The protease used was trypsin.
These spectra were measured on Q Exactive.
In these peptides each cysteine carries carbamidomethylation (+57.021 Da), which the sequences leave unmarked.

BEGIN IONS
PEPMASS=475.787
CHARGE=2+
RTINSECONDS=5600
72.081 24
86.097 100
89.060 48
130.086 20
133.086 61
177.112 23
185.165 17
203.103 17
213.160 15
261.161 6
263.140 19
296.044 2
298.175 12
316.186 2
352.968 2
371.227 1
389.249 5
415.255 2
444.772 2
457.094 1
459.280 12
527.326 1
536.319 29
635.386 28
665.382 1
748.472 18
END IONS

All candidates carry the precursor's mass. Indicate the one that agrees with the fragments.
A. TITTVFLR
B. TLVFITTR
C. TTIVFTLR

Chosen: C (TTIVFTLR).

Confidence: near certain, 99%
Ions assigned: 389.249 [y(3)], 536.319 [y(4)], 635.386 [y(5)], 748.472 [y(6)], 203.103 [b(2)], 316.186 [b(3)], 415.255 [b(4)], 298.175 [b(3)-H2O], 185.165 [internal IV-CO], 213.160 [internal IV], 72.081 [imm(V)], 86.097 [imm(L/I)]